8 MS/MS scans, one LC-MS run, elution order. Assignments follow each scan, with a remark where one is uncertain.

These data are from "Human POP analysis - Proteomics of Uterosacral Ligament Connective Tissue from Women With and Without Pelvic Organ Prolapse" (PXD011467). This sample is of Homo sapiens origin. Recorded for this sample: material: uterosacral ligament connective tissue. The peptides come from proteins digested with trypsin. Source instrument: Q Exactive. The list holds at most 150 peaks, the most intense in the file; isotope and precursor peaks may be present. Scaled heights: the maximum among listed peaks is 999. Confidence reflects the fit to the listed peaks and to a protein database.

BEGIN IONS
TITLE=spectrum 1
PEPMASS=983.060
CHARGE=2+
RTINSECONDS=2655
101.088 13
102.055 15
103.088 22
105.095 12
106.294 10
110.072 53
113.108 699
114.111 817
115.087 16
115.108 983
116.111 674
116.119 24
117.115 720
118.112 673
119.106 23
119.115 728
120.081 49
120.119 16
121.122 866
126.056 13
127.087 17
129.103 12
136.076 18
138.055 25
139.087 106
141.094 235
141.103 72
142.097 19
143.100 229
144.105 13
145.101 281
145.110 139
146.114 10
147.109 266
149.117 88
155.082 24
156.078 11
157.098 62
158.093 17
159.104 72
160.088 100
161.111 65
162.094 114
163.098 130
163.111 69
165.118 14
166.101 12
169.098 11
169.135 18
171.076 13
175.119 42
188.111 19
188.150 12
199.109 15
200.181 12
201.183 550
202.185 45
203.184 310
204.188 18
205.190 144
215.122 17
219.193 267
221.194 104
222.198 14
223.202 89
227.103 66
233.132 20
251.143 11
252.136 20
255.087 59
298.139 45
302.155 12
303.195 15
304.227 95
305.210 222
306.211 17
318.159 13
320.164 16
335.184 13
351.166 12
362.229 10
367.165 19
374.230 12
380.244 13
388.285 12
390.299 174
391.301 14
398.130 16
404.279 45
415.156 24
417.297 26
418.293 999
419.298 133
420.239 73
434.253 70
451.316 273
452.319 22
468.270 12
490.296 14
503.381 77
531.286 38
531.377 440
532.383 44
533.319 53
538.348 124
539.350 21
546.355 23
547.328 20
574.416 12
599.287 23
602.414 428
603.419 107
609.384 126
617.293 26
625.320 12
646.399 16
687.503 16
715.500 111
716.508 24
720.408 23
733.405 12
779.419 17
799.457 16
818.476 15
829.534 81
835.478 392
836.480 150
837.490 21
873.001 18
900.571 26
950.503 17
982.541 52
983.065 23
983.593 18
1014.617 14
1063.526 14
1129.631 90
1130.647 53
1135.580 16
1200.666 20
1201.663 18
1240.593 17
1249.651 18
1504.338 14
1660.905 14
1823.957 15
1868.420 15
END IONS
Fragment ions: {"418.293": "b_1+", "115.108": "reporter", "121.122": "reporter", "114.111": "reporter", "119.115": "reporter", "117.115": "reporter", "113.108": "reporter", "116.111": "reporter", "118.112": "reporter", "531.377": "b_2+", "602.414": "b_3+", "835.478": "y_5+", "451.316": "y_1+", "305.210": "cleaved tag", "390.299": "a_1+", "836.480": "y_5+ M+1", "419.298": "b_1+ M+1", "609.384": "y_3+", "538.348": "y_2+", "715.500": "b_4+", "603.419": "b_3+ M+1", "829.534": "b_5+", "503.381": "a_2+", "227.103": "internal PE", "298.139": "internal PEA", "532.383": "b_2+ M+1", "900.571": "b_6+", "716.508": "b_4+ M+1", "415.156": "internal NAND", "116.119": "reporter", "119.106": "reporter", "720.408": "y_4-H2O+", "452.319": "y_1+ M+1", "837.490": "y_5+ M+2", "539.350": "y_2+ M+1", "950.503": "y_6+", "306.211": "cleaved tag M+1", "120.119": "reporter", "1135.580": "y_8+", "687.503": "a_4+", "102.055": "imm E", "391.301": "a_1+ M+1", "1014.617": "b_7+", "574.416": "a_3+", "625.320": "y_9++"}
Putative peptide: (itraq8)-LIAINANDPEASK(itraq8) picked at isotope +1 (near certain)

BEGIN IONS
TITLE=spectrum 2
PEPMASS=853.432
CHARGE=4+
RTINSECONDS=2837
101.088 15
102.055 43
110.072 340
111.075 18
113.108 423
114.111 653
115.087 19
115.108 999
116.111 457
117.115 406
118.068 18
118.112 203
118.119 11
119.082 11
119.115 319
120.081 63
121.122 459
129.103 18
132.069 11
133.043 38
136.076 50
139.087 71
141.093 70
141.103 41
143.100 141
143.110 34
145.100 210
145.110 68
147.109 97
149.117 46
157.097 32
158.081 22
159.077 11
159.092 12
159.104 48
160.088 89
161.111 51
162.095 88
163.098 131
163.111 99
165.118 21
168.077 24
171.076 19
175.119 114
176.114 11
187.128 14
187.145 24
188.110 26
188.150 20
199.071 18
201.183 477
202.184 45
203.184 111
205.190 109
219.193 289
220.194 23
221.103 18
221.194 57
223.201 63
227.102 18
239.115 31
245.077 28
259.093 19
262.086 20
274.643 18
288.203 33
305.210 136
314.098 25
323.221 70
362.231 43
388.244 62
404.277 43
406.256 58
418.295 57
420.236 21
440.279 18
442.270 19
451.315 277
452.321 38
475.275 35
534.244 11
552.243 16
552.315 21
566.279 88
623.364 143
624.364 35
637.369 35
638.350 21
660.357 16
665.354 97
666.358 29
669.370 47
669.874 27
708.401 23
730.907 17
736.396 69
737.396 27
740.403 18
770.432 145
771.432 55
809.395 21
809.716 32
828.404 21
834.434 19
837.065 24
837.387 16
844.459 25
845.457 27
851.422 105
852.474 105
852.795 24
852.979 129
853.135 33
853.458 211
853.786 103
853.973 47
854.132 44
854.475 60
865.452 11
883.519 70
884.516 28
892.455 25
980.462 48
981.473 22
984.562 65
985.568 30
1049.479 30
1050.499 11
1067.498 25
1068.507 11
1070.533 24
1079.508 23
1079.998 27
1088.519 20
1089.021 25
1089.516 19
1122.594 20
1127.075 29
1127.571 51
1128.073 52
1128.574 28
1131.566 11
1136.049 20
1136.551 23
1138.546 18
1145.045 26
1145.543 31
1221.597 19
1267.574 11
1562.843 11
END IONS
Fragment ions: {"115.108": "reporter", "114.111": "reporter", "121.122": "reporter", "116.111": "reporter", "113.108": "reporter", "117.115": "reporter", "110.072": "imm H", "119.115": "reporter", "451.315": "y_1+", "118.112": "reporter", "770.432": "y_4+", "623.364": "y_3+", "305.210": "cleaved tag", "851.422": "b_5+", "665.354": "b_3+", "566.279": "b_2+", "883.519": "y_5+", "736.396": "b_4+", "984.562": "y_6+", "406.256": "b_1+", "771.432": "y_4+ M+1", "1128.073": "y_14-H2O++ M+1", "1127.571": "y_14-H2O++", "980.462": "b_6+", "102.055": "imm E", "133.043": "imm C(cam)", "452.321": "y_1+ M+1", "637.369": "a_3+", "624.364": "y_3+ M+1", "1145.543": "b_15++ M+1", "1049.479": "b_7-H2O+", "985.568": "y_6+ M+1", "666.358": "b_3+ M+1", "884.516": "y_5+ M+1", "1128.574": "y_14-H2O++ M+2", "737.396": "b_4+ M+1", "1145.045": "b_15++", "1067.498": "b_7+", "1089.021": "b_14++ M+1", "1136.551": "b_15-H2O++ M+1", "1079.508": "b_14-H2O++", "708.401": "a_4+", "981.473": "b_6+ M+1", "552.315": "y_7-H2O++", "809.395": "b_16+++", "1088.519": "b_14++", "1136.049": "b_15-H2O++", "442.270": "y_5++", "1089.516": "b_14++ M+2", "111.075": "imm H M+1", "1138.546": "b_8+", "1068.507": "b_7+ M+1", "118.119": "reporter", "1267.574": "b_9+"}
Putative peptide: (itraq8)-TC(cam)VADESAENC(cam)DK(itraq8)SLHTLFGDK(itraq8) picked at isotope +1 (very likely)

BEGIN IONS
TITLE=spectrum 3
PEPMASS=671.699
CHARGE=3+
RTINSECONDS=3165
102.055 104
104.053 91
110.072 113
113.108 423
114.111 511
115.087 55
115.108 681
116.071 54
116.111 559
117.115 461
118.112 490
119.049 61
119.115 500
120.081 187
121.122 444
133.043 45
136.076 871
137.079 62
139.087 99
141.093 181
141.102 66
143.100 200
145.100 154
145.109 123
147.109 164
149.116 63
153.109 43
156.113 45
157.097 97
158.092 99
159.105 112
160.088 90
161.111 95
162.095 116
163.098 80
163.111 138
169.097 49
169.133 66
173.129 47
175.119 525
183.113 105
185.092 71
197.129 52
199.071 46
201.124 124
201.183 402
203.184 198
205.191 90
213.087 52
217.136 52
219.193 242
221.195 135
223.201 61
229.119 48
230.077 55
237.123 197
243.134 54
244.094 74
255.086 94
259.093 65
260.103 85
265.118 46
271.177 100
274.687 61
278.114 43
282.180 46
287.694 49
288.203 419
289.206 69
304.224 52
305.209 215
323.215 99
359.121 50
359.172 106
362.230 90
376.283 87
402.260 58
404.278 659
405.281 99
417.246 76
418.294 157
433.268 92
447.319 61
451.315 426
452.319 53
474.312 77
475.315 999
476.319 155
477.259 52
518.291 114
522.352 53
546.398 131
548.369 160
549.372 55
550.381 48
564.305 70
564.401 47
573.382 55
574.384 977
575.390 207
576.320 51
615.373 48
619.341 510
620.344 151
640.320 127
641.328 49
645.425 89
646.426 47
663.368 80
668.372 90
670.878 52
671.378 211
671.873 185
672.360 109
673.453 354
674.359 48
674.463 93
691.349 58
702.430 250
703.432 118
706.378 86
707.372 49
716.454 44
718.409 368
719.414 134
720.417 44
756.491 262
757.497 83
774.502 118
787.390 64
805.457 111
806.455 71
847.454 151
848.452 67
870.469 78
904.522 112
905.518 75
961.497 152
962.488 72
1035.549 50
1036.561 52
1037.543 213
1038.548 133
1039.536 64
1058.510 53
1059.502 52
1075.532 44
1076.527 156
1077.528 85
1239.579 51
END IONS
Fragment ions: {"475.315": "b_2+", "574.384": "b_3+", "136.076": "imm Y", "115.108": "reporter", "404.278": "b_1+", "116.111": "reporter", "175.119": "y_1+", "114.111": "reporter", "619.341": "y_5+", "119.115": "reporter", "118.112": "reporter", "117.115": "reporter", "121.122": "reporter", "113.108": "reporter", "288.203": "y_2+", "718.409": "y_6+", "673.453": "b_4+", "756.491": "b_5-H2O+", "575.390": "b_3+ M+1", "237.123": "internal TY-CO", "1076.527": "y_9+", "476.319": "b_2+ M+1", "961.497": "y_8+", "847.454": "y_7+", "620.344": "y_5+ M+1", "719.414": "y_6+ M+1", "546.398": "a_3+", "201.124": "internal VT", "774.502": "b_5+", "518.291": "y_4+", "183.113": "internal VT-H2O", "102.055": "imm E", "271.177": "y_2-NH3+", "158.092": "y_1-NH3+", "405.281": "b_1+ M+1", "376.283": "a_1+", "1077.528": "y_9+ M+1", "757.497": "b_5-H2O+ M+1", "417.246": "y_3+", "244.094": "internal NE", "289.206": "y_2+ M+1", "848.452": "y_7+ M+1", "137.079": "imm Y M+1", "447.319": "a_2+", "230.077": "internal N(deam)N", "243.134": "internal EI", "1058.510": "y_9-H2O+", "1036.561": "b_7-NH3+ M+1", "1239.579": "y_10+", "1035.549": "b_7-NH3+", "359.121": "internal N(deam)NE", "229.119": "internal EV", "173.129": "internal VT-CO", "265.118": "internal TY", "720.417": "y_6+ M+2"}
Putative peptide: (itraq8)-VAVVTYN(deam)NEVTTEIR (very likely); (itraq8)-VAVVTYNN(deam)EVTTEIR (long shot)

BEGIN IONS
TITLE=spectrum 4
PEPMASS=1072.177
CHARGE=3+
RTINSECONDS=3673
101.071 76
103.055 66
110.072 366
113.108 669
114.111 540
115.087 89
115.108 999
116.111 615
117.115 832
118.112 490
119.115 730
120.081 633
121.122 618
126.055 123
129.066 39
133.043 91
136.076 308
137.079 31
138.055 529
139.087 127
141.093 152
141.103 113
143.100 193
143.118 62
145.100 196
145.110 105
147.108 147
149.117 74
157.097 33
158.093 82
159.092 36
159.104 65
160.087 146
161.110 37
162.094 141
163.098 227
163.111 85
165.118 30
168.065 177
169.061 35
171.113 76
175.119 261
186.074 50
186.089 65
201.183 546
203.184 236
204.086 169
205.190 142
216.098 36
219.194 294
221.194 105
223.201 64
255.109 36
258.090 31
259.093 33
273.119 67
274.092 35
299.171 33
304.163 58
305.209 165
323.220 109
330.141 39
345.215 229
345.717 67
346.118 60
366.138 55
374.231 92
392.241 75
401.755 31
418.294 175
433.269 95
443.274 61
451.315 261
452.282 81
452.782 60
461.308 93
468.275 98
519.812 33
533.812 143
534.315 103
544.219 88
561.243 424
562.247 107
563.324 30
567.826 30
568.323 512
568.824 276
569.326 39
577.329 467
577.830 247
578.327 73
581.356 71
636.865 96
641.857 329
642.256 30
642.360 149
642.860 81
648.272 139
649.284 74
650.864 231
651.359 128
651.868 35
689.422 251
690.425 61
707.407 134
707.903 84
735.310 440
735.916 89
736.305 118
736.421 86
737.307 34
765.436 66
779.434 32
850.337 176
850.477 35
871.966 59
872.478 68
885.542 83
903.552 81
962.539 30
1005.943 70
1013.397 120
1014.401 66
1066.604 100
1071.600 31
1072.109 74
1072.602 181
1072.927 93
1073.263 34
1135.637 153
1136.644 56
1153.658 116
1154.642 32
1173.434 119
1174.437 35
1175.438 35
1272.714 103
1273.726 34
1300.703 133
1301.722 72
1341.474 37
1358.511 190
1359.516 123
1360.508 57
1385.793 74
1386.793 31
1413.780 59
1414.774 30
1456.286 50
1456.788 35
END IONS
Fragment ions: {"115.108": "reporter", "117.115": "reporter", "119.115": "reporter", "113.108": "reporter", "121.122": "reporter", "116.111": "reporter", "114.111": "reporter", "568.323": "b_7-H2O++", "118.112": "reporter", "577.329": "b_7++", "735.310": "y_6+", "561.243": "y_4+", "641.857": "b_8-H2O++", "136.076": "imm Y", "568.824": "b_7-H2O++ M+1", "175.119": "y_1+", "689.422": "b_3+", "577.830": "b_7++ M+1", "650.864": "b_8++", "345.215": "b_3++", "1358.511": "y_11+", "850.337": "y_7+", "1135.637": "b_7-H2O+", "642.360": "b_8-H2O++ M+1", "533.812": "b_6++", "648.272": "y_5+", "707.407": "b_9++", "1300.703": "b_8+", "1359.516": "y_11+ M+1", "1013.397": "y_8+", "1173.434": "y_9+", "736.305": "y_12++", "1153.658": "b_7+", "562.247": "y_4+ M+1", "534.315": "b_6++ M+1", "1066.604": "b_6+", "461.308": "b_1+", "133.043": "imm C(cam)", "735.916": "b_10++", "544.219": "y_4-NH3+", "736.421": "b_10++ M+1", "707.903": "b_9++ M+1", "885.542": "b_5-H2O+", "158.093": "y_1-NH3+", "642.860": "b_8-H2O++ M+2", "452.282": "b_5++", "903.552": "b_5+", "171.113": "internal LG", "101.071": "imm Q", "578.327": "b_7++ M+2", "345.717": "b_3++ M+1", "273.119": "internal GSQ", "1014.401": "y_8+ M+1", "186.089": "internal QG", "143.118": "internal LG-CO", "443.274": "b_5-H2O++", "690.425": "b_3+ M+1", "346.118": "internal GQC(cam)", "452.782": "b_5++ M+1", "1413.780": "b_9+", "871.966": "b_13++", "304.163": "y_2+", "1360.508": "y_11+ M+2", "1136.644": "b_7-H2O+ M+1", "569.326": "b_7-H2O++ M+2", "330.141": "internal GSQG", "1341.474": "y_11-NH3+", "216.098": "internal SQ", "255.109": "internal GSQ-H2O", "1174.437": "y_9+ M+1", "1175.438": "y_9+ M+2", "299.171": "internal QGI", "779.434": "b_11++", "258.090": "internal PC(cam)", "137.079": "imm Y M+1", "401.755": "b_4++", "1414.774": "b_9+ M+1"}
Putative peptide: (itraq8)-RLDLTYSFLGSQGIGQC(cam)YDSSPC(cam)ER picked at isotope +1 (near certain)

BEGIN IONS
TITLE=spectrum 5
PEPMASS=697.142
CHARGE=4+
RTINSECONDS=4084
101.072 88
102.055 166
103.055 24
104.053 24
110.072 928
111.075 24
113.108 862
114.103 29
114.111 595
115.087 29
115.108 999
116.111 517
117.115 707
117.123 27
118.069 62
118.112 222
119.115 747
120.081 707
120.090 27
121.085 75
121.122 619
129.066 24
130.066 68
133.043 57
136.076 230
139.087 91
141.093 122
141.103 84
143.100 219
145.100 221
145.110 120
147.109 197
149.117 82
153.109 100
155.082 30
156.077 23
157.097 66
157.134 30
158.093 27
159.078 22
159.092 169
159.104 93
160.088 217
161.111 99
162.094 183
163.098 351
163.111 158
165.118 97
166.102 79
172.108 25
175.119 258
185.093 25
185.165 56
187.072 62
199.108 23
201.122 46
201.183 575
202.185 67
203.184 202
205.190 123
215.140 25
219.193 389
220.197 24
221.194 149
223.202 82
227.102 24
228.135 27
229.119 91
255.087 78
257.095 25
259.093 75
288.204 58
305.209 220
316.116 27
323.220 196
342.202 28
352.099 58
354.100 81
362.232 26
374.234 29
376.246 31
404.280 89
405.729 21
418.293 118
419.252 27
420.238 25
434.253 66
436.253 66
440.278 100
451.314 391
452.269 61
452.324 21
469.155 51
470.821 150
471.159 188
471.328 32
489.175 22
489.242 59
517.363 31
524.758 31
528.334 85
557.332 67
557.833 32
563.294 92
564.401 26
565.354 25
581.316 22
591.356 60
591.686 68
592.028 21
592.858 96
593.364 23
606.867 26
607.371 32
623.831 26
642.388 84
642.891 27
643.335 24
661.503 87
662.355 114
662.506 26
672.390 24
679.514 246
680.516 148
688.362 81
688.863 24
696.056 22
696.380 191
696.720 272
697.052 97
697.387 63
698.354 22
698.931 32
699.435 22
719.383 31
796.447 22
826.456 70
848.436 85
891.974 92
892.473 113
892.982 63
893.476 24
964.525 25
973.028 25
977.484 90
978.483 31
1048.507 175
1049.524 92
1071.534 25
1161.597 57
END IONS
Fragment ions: {"115.108": "reporter", "113.108": "reporter", "119.115": "reporter", "117.115": "reporter", "121.122": "reporter", "114.111": "reporter", "116.111": "reporter", "451.314": "y_1+", "118.112": "reporter", "305.209": "cleaved tag", "1048.507": "b_7+", "102.055": "imm E", "470.821": "y_3++", "662.355": "b_3+", "592.858": "y_5++", "563.294": "b_2+", "528.334": "y_4++", "848.436": "b_5+", "642.388": "y_6++", "434.253": "b_1+", "1161.597": "b_8+", "698.931": "y_7++", "719.383": "b_4+", "114.103": "reporter", "117.123": "reporter", "642.891": "y_6++ M+1", "593.364": "y_5++ M+1", "699.435": "y_7++ M+1"}
Putative peptide: (itraq8)-EEVGEEAIVELVEN(deam)GK(itraq8)K(itraq8) (very likely)

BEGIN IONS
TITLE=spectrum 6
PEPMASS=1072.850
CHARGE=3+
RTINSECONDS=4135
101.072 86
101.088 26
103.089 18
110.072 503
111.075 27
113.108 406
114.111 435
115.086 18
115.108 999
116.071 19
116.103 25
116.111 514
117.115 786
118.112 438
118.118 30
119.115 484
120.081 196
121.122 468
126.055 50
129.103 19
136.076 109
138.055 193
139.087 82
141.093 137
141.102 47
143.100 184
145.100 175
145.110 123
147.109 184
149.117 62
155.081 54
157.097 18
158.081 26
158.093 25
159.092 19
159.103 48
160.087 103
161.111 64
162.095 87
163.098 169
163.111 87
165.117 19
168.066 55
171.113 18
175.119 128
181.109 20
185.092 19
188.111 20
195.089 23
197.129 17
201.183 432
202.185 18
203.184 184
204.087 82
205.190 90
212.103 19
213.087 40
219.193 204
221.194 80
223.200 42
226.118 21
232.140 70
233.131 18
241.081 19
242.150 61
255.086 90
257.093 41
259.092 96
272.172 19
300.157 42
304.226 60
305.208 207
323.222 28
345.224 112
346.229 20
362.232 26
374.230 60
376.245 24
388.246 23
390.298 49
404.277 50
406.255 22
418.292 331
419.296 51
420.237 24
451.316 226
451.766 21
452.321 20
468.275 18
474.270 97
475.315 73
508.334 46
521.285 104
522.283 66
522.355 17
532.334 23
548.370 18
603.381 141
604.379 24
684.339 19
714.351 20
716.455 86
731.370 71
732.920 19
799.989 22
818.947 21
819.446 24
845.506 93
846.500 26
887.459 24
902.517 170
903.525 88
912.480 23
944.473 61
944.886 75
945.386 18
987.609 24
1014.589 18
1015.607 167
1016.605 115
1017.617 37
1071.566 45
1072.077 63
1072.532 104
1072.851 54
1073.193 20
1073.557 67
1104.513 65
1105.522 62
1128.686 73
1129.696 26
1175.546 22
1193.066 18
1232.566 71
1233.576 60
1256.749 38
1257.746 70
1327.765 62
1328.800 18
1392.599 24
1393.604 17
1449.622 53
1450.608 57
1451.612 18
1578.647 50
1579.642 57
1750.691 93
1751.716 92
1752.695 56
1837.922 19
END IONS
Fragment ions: {"115.108": "reporter", "117.115": "reporter", "116.111": "reporter", "110.072": "imm H", "119.115": "reporter", "121.122": "reporter", "118.112": "reporter", "114.111": "reporter", "113.108": "reporter", "418.292": "b_1+", "902.517": "b_6+", "1015.607": "b_7+", "603.381": "b_3+", "175.119": "y_1+", "1016.605": "b_7+ M+1", "345.224": "y_3+", "474.270": "y_4+", "1750.691": "y_17+", "845.506": "b_5+", "903.525": "b_6+ M+1", "101.072": "imm Q", "716.455": "b_4+", "475.315": "b_2+", "1128.686": "b_8+", "1232.566": "y_12+", "731.370": "y_6+", "1257.746": "b_9+ M+1", "232.140": "y_2+", "1104.513": "y_10+", "1105.522": "y_10+ M+1", "1327.765": "b_10+", "944.473": "y_9+", "1233.576": "y_12+ M+1", "1579.642": "y_15+ M+1", "1449.622": "y_14+", "419.296": "b_1+ M+1", "1578.647": "y_15+", "390.298": "a_1+", "300.157": "internal LEG", "1256.749": "b_9+", "1017.617": "b_7+ M+2", "118.118": "reporter", "111.075": "imm H M+1", "1129.696": "b_8+ M+1", "158.093": "y_1-NH3+", "116.103": "reporter", "819.446": "b_13++ M+1", "887.459": "y_8+", "1392.599": "y_13+", "987.609": "a_7+", "1175.546": "y_11+", "818.947": "b_13++", "714.351": "y_6-NH3+", "346.229": "y_3+ M+1", "732.920": "b_11++", "1193.066": "b_21++", "1393.604": "y_13+ M+1"}
Putative peptide: (itraq8)-LGQLEGLLQAHGDEGC(cam)GAC(cam)GGVQEELGR picked at isotope +2 (very likely)

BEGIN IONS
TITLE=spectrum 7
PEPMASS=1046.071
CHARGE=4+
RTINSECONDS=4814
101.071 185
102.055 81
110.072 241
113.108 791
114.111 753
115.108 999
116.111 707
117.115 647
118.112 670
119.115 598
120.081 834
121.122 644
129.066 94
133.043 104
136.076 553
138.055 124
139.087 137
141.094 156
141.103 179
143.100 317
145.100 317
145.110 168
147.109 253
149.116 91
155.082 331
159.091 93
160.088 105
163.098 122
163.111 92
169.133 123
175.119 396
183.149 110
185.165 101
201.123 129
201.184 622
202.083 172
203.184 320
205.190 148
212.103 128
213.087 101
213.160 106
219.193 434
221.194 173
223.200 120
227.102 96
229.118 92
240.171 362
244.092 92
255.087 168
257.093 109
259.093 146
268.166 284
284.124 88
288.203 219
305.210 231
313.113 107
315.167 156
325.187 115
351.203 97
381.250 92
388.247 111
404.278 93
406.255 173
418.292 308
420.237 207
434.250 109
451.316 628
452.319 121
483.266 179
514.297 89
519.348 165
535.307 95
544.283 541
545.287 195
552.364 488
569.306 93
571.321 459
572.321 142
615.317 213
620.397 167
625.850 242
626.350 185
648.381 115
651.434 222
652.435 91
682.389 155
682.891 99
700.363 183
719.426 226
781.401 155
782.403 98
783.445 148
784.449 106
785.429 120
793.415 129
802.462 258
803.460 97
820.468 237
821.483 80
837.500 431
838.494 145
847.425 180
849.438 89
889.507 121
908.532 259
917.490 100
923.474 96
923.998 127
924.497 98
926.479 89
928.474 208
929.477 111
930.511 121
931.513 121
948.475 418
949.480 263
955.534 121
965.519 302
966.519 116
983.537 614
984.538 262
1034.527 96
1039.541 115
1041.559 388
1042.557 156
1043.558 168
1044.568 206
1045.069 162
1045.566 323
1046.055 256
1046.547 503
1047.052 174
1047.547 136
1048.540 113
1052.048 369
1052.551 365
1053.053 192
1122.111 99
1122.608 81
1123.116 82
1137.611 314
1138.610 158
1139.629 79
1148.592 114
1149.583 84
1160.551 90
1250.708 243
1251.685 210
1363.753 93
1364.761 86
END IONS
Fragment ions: {"115.108": "reporter", "113.108": "reporter", "114.111": "reporter", "116.111": "reporter", "118.112": "reporter", "117.115": "reporter", "121.122": "reporter", "451.316": "y_1+", "983.537": "b_6+", "119.115": "reporter", "136.076": "imm Y", "552.364": "y_2+", "837.500": "y_5+", "1045.566": "precursor++++", "1137.611": "b_8+", "965.519": "b_6-H2O+", "268.166": "internal PGI", "984.538": "b_6+ M+1", "908.532": "y_6+", "802.462": "b_5-H2O+", "1250.708": "b_9+", "820.468": "b_5+", "305.210": "cleaved tag", "719.426": "b_4+", "651.434": "y_3+", "101.071": "imm Q", "406.255": "b_1+", "620.397": "a_3+", "1138.610": "b_8+ M+1", "315.167": "internal SNI", "452.319": "y_1+ M+1", "955.534": "a_6+", "966.519": "b_6-H2O+ M+1", "648.381": "b_3+", "325.187": "internal PVQ", "133.043": "imm C(cam)", "1122.111": "y_19++", "351.203": "internal PGPV", "803.460": "b_5-H2O+ M+1", "535.307": "b_2+", "1363.753": "b_10+", "381.250": "internal PGII", "652.435": "y_3+ M+1", "1364.761": "b_10+ M+1", "1123.116": "y_19++ M+2", "1122.608": "y_19++ M+1", "102.055": "imm E"}
Putative peptide: (itraq8)-TELATYPGIIVSNIC(cam)PGPVQSNIVENSLAGEVTK(itraq8) picked at isotope +2 (likely); (itraq8)-TELATYPGIIVSN(deam)IC(cam)PGPVQSNIVENSLAGEVTK(itraq8) picked at isotope +1 (long shot)

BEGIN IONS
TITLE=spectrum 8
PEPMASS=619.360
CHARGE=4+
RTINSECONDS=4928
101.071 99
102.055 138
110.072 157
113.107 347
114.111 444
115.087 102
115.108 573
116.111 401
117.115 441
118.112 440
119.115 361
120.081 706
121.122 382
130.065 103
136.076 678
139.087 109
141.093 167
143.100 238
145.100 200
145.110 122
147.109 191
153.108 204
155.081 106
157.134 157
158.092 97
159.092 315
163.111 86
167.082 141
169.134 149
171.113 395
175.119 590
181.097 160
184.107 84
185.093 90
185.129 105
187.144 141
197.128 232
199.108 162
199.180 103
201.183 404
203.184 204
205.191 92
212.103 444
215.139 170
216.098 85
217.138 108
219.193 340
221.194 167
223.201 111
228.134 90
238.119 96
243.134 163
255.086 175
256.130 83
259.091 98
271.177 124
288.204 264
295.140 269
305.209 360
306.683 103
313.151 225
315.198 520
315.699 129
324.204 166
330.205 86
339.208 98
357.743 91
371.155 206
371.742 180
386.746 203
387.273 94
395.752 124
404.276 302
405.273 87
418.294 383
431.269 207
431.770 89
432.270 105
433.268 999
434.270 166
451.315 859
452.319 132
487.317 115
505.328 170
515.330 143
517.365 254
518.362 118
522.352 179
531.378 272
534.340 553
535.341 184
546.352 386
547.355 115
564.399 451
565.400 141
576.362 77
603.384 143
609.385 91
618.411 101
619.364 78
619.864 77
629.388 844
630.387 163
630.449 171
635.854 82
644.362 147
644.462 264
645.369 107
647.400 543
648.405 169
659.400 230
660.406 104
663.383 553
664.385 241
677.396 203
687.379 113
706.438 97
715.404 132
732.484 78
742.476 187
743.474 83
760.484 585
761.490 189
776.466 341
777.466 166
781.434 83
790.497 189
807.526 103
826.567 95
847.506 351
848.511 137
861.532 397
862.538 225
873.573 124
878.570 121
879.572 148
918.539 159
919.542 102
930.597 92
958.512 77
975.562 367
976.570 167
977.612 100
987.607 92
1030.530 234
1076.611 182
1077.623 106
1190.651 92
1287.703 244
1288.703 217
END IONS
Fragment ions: {"433.268": "b_1+", "629.388": "b_3-H2O+", "175.119": "y_1+", "760.484": "b_4+", "115.108": "reporter", "534.340": "y_4+", "663.383": "y_5+", "647.400": "b_3+", "114.111": "reporter", "212.103": "internal GGP", "117.115": "reporter", "118.112": "reporter", "116.111": "reporter", "546.352": "b_2+", "121.122": "reporter", "975.562": "y_9+", "119.115": "reporter", "847.506": "y_7+", "113.107": "reporter", "776.466": "y_6+", "295.140": "internal TPN-H2O", "288.204": "y_2+", "1287.703": "y_12+", "664.385": "y_5+ M+1", "313.151": "internal TPN", "1288.703": "y_12+ M+1", "761.490": "b_4+ M+1", "742.476": "b_4-H2O+", "535.341": "y_4+ M+1", "1076.611": "y_10+", "648.405": "b_3+ M+1", "976.570": "y_9+ M+1", "434.270": "b_1+ M+1", "777.466": "y_6+ M+1", "630.387": "b_3-H2O+ M+1", "918.539": "y_8+", "644.362": "y_12++", "102.055": "imm E", "848.511": "y_7+ M+1", "873.573": "b_5+", "271.177": "y_2-NH3+", "518.362": "a_2+", "547.355": "b_2+ M+1", "1077.623": "y_10+ M+1", "919.542": "y_8+ M+1", "101.071": "imm Q", "158.092": "y_1-NH3+", "238.119": "internal GPT-H2O", "387.273": "y_3+", "987.607": "b_7+", "930.597": "b_6+", "1190.651": "y_11+", "228.134": "internal LGG", "405.273": "a_1+", "743.474": "b_4-H2O+ M+1", "256.130": "internal GPT"}
Putative peptide: (itraq8)-QLTLLGGPTPNTGAALEFVLR picked at isotope +2 (near certain)